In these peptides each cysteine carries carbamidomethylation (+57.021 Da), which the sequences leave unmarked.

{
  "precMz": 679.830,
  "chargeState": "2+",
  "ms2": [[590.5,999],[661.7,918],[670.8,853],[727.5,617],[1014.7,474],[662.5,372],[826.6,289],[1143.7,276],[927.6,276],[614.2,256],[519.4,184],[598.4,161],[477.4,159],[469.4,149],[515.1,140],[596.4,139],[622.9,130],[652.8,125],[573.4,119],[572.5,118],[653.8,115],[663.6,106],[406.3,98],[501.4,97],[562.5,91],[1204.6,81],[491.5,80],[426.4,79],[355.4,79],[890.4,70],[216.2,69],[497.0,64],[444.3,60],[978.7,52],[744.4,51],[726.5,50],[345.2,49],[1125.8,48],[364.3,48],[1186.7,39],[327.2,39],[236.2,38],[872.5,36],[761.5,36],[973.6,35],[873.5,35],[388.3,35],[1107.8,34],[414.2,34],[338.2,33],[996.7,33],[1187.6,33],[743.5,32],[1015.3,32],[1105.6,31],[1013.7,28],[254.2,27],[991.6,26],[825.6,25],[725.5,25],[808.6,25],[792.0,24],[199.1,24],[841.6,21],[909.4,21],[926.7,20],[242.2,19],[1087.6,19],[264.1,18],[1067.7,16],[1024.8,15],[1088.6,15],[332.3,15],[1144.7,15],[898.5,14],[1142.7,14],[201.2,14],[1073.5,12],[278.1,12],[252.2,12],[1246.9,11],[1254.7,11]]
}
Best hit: NTESTVEETNVK(+8.01)
Reliability: 99%
Calculated monoisotopic mass: 1357.6453 Da
Bond coverage: 11 of 11
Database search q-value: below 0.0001
Source protein: Protein GrpE (grpE, A6QHC4)
Protein's organism: Staphylococcus aureus
Peak identities: b2-NH3 199.1, b2 216.2, y2-H2O 236.2, y2 254.2, b3-H2O 327.2, b3 345.2, y6 2+ 364.3, b4-H2O 414.2, y4 469.4, y10 2+ 572.5, y5 598.4, y11 2+ 622.9, p-H2O 2+ 670.8, y6 727.5, b7-H2O 743.5, b7-NH3 744.4, b7 761.5, y7-H2O 808.6, y7 826.6, b8-H2O 872.5, b8 890.4, y8 927.6, b9-H2O 973.6, b9 991.6, y9-H2O 996.7, y9 1014.7, b10-H2O 1087.6, b10 1105.6, y10 1143.7, y10 iso1 1144.7, b11-H2O 1186.7, b11 1204.6

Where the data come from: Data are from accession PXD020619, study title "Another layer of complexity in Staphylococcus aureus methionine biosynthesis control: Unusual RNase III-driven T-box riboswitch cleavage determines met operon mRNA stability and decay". The material is from Staphylococcus aureus subsp. aureus str. Newman. Sample conditions: strain: Newman; material: cells; medium: chemically defined medium without methionine; treatment: methionine addition after methionine deprivation; dose: 10 mM methionine. The peptides come from proteins digested with trypsin. Expect fragment mass errors of up to 0.5 m/z.